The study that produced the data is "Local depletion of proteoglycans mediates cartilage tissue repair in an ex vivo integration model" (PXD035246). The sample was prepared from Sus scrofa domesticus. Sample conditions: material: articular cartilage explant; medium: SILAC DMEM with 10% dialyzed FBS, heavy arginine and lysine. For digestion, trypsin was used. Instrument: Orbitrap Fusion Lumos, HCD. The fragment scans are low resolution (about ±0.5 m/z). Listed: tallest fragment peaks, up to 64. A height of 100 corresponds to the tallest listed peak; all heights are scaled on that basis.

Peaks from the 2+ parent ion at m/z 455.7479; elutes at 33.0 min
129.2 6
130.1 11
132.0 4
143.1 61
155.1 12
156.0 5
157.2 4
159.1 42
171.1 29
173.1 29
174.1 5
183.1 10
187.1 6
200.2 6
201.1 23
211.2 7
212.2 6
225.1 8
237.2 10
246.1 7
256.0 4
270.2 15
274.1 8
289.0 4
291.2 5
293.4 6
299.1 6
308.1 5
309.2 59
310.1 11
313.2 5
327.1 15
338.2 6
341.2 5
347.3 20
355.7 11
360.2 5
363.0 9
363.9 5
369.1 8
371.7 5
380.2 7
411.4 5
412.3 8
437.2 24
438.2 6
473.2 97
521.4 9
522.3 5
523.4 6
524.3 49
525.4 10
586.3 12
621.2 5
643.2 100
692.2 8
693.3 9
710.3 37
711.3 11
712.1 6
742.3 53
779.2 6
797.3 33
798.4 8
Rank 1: LSWSGAPGK[Label:13C(6)15N(2)]
Match confidence: almost certain
PTMs: a heavy SILAC label on K9
Elemental formula: C35[13C]6H63N9[15N]2O12
Monoisotopic mass: 909.4800 Da
Share of listed intensity explained: 38%
Bonds covered: 7 of 8
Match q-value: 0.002
Measured neutral mass: 909.481 Da
Residues the ladder does not order: P7-G8
What each peak is:
- 155.1: y1
- 159.1: immonium W
- 173.1: a2
- 183.1: b2-H2O
- 201.1: b2
- 291.2: y3-H2O
- 309.2: y3
- 355.7: y7(2+)
- 369.1: b3-H2O
- 380.2: y4
- 437.2: y5
- 438.2: y5+i
- 524.3: y6
- 525.4: y6+i
- 693.3: y7-NH3
- 710.3: y7
- 711.3: y7+i
- 797.3: y8
- 798.4: y8+i